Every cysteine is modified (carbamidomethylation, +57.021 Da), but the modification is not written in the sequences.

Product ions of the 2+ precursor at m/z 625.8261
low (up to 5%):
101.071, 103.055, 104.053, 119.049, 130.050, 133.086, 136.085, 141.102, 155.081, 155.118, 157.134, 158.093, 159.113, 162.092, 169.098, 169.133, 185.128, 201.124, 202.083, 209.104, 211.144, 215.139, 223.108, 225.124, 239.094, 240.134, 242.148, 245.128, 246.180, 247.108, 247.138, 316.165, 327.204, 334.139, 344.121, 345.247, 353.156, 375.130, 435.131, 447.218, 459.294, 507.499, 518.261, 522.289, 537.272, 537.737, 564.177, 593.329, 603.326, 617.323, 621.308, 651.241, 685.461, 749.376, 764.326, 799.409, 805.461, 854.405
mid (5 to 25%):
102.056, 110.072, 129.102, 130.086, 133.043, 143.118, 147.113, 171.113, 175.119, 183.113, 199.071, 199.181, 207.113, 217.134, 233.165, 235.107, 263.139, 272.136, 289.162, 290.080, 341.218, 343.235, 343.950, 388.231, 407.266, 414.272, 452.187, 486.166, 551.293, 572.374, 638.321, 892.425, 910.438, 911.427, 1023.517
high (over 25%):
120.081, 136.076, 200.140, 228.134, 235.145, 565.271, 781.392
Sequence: NLIEGMADFIK - very high
Modified residues: none
Monoisotopic mass: 1249.6377 Da
Explained intensity: 36%
Bonds covered: 7 of 10
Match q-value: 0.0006
Organism: Trypanosoma brucei
Neutral mass: 1249.638 Da
Peak identities: y1 = 147.113 | y3 = 407.266 | y4 = 522.289 | y5 = 593.329 | y7 = 781.392 | y8 = 910.438 | y9 = 1023.517 | b2 = 228.134 | b3 = 341.218 | y1-H2O = 129.102 | y1-NH3 = 130.086 | y8-H2O = 892.425 | a2 = 200.140 | internal-ADF = 334.139 | E immonium = 102.056 | M immonium = 104.053 | F immonium = 120.081

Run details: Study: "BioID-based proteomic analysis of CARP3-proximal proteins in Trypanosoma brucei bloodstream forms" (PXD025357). The biological source of the sample is Trypanosoma brucei. Sample conditions: material: cells; time: bloodstream form. The enzyme used for digestion was trypsin. Instrument | Q Exactive. Processing: isotope clusters collapsed and converted to charge 1; other peaks left as measured.